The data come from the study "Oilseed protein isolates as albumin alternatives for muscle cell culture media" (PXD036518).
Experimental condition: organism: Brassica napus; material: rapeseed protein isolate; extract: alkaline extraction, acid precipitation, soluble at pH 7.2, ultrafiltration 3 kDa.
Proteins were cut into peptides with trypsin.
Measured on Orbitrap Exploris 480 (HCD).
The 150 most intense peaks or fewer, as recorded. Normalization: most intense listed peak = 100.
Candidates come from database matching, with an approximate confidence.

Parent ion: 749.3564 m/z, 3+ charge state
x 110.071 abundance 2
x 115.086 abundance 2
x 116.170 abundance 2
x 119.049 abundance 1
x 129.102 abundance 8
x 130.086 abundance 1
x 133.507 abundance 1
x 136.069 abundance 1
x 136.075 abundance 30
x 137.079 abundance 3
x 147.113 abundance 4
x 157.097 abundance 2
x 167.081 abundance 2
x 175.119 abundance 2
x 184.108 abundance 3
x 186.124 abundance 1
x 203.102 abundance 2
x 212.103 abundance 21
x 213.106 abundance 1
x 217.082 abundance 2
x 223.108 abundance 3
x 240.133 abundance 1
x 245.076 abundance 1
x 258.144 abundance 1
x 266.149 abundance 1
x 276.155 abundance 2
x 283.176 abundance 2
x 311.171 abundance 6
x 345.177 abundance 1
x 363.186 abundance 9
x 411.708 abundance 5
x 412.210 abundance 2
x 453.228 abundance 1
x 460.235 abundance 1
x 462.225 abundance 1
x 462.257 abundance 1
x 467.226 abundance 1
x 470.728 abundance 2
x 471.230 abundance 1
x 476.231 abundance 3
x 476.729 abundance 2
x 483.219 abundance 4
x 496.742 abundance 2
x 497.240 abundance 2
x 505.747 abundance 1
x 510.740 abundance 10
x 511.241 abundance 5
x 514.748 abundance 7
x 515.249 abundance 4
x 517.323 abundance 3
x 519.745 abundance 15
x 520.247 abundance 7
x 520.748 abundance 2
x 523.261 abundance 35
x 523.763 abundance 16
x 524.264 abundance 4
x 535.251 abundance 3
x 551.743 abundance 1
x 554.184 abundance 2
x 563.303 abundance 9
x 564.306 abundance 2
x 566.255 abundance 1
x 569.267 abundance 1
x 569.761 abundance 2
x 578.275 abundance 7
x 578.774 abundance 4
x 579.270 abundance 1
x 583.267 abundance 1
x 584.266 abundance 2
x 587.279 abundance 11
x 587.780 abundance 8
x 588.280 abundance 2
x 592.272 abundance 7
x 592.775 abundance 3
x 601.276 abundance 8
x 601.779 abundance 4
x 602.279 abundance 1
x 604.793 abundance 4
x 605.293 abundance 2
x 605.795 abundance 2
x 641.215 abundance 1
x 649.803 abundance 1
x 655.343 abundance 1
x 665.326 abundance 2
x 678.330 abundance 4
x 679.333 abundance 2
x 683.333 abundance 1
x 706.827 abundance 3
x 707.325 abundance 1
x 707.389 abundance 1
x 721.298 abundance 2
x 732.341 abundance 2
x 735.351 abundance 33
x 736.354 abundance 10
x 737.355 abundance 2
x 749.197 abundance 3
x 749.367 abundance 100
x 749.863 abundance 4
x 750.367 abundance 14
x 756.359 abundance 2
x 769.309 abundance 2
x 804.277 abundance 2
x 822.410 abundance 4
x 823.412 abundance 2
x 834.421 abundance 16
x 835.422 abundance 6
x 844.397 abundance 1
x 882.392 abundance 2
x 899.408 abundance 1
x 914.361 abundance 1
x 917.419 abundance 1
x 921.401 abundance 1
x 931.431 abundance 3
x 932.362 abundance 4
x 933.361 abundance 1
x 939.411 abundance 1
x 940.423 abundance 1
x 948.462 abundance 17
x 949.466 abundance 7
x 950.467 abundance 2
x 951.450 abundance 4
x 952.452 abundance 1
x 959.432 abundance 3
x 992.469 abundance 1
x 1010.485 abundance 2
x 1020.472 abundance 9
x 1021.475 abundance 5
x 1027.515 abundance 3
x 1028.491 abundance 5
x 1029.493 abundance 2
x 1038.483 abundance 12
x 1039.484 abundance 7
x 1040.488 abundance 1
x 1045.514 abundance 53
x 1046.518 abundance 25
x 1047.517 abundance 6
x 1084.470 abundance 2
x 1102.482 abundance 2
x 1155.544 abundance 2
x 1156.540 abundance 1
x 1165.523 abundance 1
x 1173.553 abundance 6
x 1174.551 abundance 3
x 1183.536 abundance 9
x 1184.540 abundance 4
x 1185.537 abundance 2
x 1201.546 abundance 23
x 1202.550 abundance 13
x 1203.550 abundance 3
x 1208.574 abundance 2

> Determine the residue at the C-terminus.
K, lysine.

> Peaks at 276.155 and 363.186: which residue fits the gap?
The residue matching the gap of 87.031 is serine (S), residue mass 87.032.

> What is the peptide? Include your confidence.
  VGIKHGDDESYPNVGDTVSEK (confident, 99%)

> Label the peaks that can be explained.
110.071,imm H
129.102,a2
130.086,y1-NH3
136.075,imm Y
137.079,imm Y 13C
147.113,y1
157.097,b2
184.108,internal PN-CO
212.103,internal PN
213.106,internal PN 13C
217.082,internal ES
245.076,internal DE
258.144,y2-H2O
276.155,y2
311.171,internal PNV
345.177,y3-H2O
363.186,y3
411.708,b8^2
412.210,b8^2 13C
462.257,y4
467.226,b9-H2O^2
476.231,b9^2
476.729,b9^2 13C
483.219,internal PNVGD
510.740,b10-H2O^2
511.241,b10-H2O^2 13C
514.748,y10-NH3^2
515.249,y10-NH3^2 13C
517.323,b5-H2O
519.745,b10^2
520.247,b10^2 13C
520.748,b10^2 13C2
523.261,y10^2
523.763,y10^2 13C
524.264,y10^2 13C2
563.303,y5
564.306,y5 13C
584.266,internal PNVGDT
592.272,b11-H2O^2
592.775,b11-H2O^2 13C
601.276,b11^2
601.779,b11^2 13C
602.279,b11^2 13C2
604.793,y11^2
605.293,y11^2 13C
605.795,y11^2 13C2
649.803,b12^2
678.330,y6
679.333,y6 13C
706.827,b13^2
707.325,b13^2 13C
707.389,b7
735.351,y7
736.354,y7 13C
737.355,y7 13C2
756.359,b14^2
822.410,b8
823.412,b8 13C
834.421,y8
835.422,y8 13C
931.431,y9-NH3
948.462,y9
949.466,y9 13C
950.467,y9 13C2
951.450,b9
952.452,b9 13C
1010.485,a10
1020.472,b10-H2O
1021.475,b10-H2O 13C
1028.491,y10-NH3
1029.493,y10-NH3 13C
1038.483,b10
1039.484,b10 13C
1040.488,b10 13C2
1045.514,y10
1046.518,y10 13C
1047.517,y10 13C2
1173.553,a11
1174.551,a11 13C
1183.536,b11-H2O
1184.540,b11-H2O 13C
1185.537,b11-H2O 13C2
1201.546,b11
1202.550,b11 13C
1203.550,b11 13C2
1208.574,y11

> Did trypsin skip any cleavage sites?
1, C-terminal to K4.

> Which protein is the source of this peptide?
(rape) hypothetical protein (BnaAnng35040D, A0A078JTB5, Brassica napus), residues 159 to 179 (not unique: other genes encoding it, 1).

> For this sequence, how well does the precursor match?
Theoretical m/z = 749.3572, thus error = -1.1 ppm.